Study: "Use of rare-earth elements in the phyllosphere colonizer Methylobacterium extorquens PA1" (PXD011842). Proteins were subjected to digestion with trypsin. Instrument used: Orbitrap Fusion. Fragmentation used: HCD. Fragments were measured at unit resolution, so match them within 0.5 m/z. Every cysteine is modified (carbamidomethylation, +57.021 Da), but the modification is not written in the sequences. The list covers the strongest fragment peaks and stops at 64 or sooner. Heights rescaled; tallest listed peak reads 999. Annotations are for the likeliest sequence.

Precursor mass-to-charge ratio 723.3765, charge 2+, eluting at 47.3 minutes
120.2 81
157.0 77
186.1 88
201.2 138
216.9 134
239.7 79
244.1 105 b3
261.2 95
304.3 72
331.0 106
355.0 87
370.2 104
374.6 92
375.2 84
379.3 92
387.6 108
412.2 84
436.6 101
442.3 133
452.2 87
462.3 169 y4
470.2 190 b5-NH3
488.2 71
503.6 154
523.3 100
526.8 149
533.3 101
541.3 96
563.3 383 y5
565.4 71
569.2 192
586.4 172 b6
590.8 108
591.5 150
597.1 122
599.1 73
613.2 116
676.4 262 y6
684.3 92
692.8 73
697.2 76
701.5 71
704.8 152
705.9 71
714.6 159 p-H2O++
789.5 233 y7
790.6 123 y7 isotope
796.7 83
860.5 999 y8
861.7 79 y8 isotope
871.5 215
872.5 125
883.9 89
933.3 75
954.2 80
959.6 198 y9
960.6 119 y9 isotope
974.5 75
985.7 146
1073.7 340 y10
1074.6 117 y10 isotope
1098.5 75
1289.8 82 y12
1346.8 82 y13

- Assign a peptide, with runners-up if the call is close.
  VGSENVALITGEEK
Est. probability: 99%